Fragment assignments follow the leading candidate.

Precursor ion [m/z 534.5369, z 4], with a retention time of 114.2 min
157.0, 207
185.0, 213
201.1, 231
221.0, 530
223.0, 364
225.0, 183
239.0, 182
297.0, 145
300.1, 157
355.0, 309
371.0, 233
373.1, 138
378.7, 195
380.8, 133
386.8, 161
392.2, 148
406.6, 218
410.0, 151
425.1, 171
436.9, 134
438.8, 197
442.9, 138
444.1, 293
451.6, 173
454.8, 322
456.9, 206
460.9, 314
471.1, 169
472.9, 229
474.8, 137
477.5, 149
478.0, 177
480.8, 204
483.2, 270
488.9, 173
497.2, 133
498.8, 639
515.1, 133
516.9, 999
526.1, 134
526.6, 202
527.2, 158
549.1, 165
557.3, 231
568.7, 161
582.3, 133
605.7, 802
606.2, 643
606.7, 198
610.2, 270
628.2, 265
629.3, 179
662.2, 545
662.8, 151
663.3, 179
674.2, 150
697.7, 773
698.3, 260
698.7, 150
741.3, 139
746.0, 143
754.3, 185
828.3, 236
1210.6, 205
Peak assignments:
828.3: y_7
1210.6: y_11
605.7: y_11^2+
662.2: y_12^2+
697.7: y_13^2+
373.1: b_4
444.1: b_5
557.3: b_6
628.2: b_7
741.3: b_8
157.0: y_1-H2O
355.0: b_4-H2O
610.2: b_7-H2O
754.3: y_14^2+ or y_6-NH3
Proposed sequence: TGVDALAIAIGTSHGAYKFSR - 0.99
Precursor mass error: +0.7 ppm | Matched intensity: 29% | Bonds covered: 8 of 20 | Measured neutral mass: 2134.118 Da

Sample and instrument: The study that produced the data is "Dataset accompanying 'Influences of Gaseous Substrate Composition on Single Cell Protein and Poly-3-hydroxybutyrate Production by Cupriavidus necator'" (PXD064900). The sample under study is from Cupriavidus necator H16. Recorded for this sample: strain: H16 (ATCC 17699); material: cell pellet; medium: defined minimal medium DSM 55 modified. The proteins underwent trypsin digestion. Instrument used: Orbitrap Fusion Lumos. Fragment masses are of low resolution, good to about 0.5 m/z.